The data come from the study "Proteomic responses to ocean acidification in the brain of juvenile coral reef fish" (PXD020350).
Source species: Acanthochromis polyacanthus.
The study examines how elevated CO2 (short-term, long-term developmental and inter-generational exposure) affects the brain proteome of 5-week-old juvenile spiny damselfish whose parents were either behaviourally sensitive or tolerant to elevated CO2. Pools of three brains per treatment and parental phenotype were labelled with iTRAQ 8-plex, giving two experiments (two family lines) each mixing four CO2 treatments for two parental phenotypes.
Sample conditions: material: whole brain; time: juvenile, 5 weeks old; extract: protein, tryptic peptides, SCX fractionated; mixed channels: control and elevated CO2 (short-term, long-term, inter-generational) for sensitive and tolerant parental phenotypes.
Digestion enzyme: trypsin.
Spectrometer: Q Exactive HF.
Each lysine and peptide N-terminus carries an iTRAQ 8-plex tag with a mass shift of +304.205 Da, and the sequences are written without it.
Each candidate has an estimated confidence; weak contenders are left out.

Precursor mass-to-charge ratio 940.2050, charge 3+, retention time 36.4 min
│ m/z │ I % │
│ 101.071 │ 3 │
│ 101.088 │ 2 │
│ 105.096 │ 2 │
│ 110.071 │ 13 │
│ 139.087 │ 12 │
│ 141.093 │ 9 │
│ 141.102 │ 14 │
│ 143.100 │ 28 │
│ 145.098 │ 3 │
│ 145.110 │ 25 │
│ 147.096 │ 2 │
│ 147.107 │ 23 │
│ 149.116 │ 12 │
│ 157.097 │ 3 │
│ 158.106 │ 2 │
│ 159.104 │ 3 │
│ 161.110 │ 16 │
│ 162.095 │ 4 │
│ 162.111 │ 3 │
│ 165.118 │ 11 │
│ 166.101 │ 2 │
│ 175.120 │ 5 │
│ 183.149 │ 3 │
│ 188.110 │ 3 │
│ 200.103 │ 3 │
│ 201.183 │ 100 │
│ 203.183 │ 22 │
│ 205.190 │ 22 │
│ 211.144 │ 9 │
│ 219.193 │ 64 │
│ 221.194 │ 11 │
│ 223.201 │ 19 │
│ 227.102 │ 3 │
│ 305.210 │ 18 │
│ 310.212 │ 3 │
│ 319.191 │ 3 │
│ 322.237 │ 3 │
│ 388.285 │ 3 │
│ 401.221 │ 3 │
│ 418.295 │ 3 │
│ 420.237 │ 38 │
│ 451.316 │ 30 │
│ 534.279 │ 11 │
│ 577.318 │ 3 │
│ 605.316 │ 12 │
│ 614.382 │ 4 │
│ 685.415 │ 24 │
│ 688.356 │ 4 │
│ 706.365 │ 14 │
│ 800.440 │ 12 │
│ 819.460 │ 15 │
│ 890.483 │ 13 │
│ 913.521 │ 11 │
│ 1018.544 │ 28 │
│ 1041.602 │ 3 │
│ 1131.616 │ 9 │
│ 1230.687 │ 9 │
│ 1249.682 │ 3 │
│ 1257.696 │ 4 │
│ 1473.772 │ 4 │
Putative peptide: DNATLAQLVQDKLDAYK, high, 99%
PTMs: only the fixed ones; Monoisotopic mass: 2817.6004 Da; Error: -2.6 ppm; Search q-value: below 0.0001; Precursor neutral mass: 2817.593 Da; Order not shown by the fragments: Q10-D11
Ion assignments: y1 +K = 451.316, y2 +Y = 614.382, y3 +A = 685.415, y4 +D = 800.440, y5 +L = 913.521, b1 +D = 420.237, b2 +N = 534.279, b3 +A = 605.316, b4 +T = 706.365, b5 +L = 819.460, b6 +A = 890.483, b7 +Q = 1018.544, b8 +L = 1131.616, b9 +V = 1230.687, b11 +QD = 1473.772, b4-H2O = 688.356, a3 = 577.318, imm(Q) = 101.071, cleaved tag = 305.210